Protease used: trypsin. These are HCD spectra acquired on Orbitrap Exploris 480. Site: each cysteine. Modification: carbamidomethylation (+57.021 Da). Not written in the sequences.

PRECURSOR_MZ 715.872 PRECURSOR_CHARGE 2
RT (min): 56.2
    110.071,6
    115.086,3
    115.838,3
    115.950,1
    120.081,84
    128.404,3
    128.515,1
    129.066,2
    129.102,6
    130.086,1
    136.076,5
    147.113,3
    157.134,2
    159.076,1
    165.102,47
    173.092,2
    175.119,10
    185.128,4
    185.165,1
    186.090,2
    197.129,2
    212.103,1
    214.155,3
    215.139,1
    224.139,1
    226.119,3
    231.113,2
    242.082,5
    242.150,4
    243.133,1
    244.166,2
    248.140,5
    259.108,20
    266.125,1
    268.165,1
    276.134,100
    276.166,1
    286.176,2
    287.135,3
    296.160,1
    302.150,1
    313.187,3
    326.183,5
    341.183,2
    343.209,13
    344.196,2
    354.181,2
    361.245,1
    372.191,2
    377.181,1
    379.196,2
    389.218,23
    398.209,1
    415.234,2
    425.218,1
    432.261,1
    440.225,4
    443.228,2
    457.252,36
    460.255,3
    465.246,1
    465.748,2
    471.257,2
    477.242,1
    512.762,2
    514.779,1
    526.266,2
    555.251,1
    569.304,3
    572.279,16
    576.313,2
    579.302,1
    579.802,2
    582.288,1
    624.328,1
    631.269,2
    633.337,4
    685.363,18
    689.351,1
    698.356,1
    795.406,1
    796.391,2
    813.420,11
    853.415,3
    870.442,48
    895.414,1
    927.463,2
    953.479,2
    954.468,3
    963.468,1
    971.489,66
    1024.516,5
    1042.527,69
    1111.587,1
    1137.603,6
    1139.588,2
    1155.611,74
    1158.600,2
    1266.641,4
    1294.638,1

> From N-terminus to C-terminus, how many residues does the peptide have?
13 residues long.

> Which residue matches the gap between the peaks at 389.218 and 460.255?
Subtraction gives 71.037, which matches the residue mass of alanine (A) (71.037).

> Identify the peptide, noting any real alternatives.
FQLATGQLDNPAR
Certainty: 99%
Other contenders: none

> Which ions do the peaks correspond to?
mz,ion
120.081,immonium F
157.134,LA-CO internal
159.076,TG internal
173.092,AT internal
175.119,y1
185.128,LA internal
212.103,NP internal
214.155,QL-CO internal
242.150,QL internal
248.140,a2
259.108,b2-NH3
268.165,LAT-H2O internal
276.134,b2
286.176,LAT internal
287.135,TGQ internal
313.187,QLA internal
326.183,y3-NH3
343.209,y3
372.191,b3-NH3
389.218,b3
398.209,y7-H2O^2
432.261,a4
440.225,y4-NH3
443.228,b4-NH3
457.252,y4
460.255,b4
477.242,y9-H2O^2
512.762,y10-H2O^2
555.251,y5-NH3
569.304,y11-H2O^2
572.279,y5
633.337,y12-H2O^2
685.363,y6
795.406,y7-H2O
796.391,y7-NH3
813.420,y7
853.415,y8-NH3
870.442,y8
953.479,y9-H2O
954.468,y9-NH3
971.489,y9
1024.516,y10-H2O
1042.527,y10
1137.603,y11-H2O
1155.611,y11
1266.641,y12-NH3

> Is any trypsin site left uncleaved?
No missed sites.

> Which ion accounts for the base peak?
At m/z 276.134 the ion is b2, which denotes the first 2 residues (FQ), charge 1+.